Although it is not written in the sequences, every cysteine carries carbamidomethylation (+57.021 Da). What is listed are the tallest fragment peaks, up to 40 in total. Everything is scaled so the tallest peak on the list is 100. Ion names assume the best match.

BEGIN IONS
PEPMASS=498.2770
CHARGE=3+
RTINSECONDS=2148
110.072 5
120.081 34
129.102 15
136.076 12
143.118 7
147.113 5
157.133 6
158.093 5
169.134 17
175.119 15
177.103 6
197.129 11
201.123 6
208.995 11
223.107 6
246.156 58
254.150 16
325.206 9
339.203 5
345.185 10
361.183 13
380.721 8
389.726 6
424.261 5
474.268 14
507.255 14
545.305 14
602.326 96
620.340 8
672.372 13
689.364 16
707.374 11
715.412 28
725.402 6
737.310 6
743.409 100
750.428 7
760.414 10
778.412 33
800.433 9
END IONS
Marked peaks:
* 136.076 = Imm-Y
* 158.093 = y_1-NH3
* 175.119 = y_1
* 201.123 = LS internal
* 246.156 = y_2
* 345.185 = b_7-H2O(2+)
* 361.183 = y_3
* 474.268 = y_4
* 507.255 = b_5
* 545.305 = y_5
* 602.326 = y_6
* 620.340 = b_6
* 689.364 = b_7-H2O
* 707.374 = b_7
* 715.412 = y_7
* 778.412 = b_8
Best candidate: KYSGALSALGALDAR (0.99)
Modified residues: none; Share of listed intensity explained: 52%; Bonds covered: 10 of 14; Species: Toxoplasma gondii; Residues the ladder does not order: K1-A5

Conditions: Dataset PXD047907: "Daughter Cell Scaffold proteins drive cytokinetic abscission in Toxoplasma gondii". The sample was obtained from Toxoplasma gondii GT1. Conditions of this sample: material: tachyzoites. Protease for the digest: trypsin. The measurements were made on Q Exactive.